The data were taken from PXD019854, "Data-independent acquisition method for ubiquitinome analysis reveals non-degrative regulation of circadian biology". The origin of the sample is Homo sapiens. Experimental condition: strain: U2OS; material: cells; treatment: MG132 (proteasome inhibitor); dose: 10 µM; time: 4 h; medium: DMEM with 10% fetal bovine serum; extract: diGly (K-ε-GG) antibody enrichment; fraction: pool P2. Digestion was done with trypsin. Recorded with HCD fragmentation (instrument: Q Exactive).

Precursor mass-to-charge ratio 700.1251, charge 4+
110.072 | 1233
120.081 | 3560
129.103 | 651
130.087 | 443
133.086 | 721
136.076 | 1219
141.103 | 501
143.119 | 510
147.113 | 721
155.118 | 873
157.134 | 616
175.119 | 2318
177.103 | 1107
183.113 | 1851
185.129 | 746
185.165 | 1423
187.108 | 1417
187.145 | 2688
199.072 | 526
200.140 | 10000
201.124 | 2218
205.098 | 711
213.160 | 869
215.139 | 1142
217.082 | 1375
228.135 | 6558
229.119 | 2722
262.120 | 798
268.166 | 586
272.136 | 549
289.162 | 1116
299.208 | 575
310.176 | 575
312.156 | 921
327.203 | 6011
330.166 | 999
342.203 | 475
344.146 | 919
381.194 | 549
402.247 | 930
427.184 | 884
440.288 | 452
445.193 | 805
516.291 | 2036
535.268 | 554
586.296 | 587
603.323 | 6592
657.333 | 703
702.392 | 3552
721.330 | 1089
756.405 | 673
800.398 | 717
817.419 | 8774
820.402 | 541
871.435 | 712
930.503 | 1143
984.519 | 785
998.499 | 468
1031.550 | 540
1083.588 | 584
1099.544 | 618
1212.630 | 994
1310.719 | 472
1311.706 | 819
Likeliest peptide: NLVLTGFSHIDLIDLDTIDVSNLNR
P(correct): 0.99
PTMs: none | Chemical formula: C123H201N33O41 | Calculated monoisotopic mass: 2796.4658 Da | Error: +2.0 ppm | Bonds covered: 13 of 24 | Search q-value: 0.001 | Source protein: SUMO-activating enzyme subunit 2 (UBA2, Q9UBT2) | Order not shown by the fragments: N1-L2, T5-L12, I13-D16
Peaks accounted for: y1 = 175.119, y2 = 289.162, y3 = 402.247, y4 = 516.291, y5 = 603.323, y6 = 702.392, y7 = 817.419, y8 = 930.503, y9 = 1031.550, b2 = 228.135, b3 = 327.203, b4 = 440.288, b12 = 1310.719, y2-17 = 272.136, y5-17 = 586.296, y7-17 = 800.398, b3-17 = 310.176, a2 = 200.140, a3 = 299.208, int. GF-28 = 177.103, int. LV-28 = 185.165, int. VS = 187.108, int. LT-28 = 187.145, int. DT-18 = 199.072, int. ID-28 = 201.124, int. GF = 205.098, int. LV = 213.160, int. LT = 215.139, int. DT = 217.082, int. ID = 229.119, int. LDT-18 = 312.156, int. LDT = 330.166, int. IDL = 342.203, int. DLD = 344.146, int. DLDT = 445.193, immonium H = 110.072, immonium F = 120.081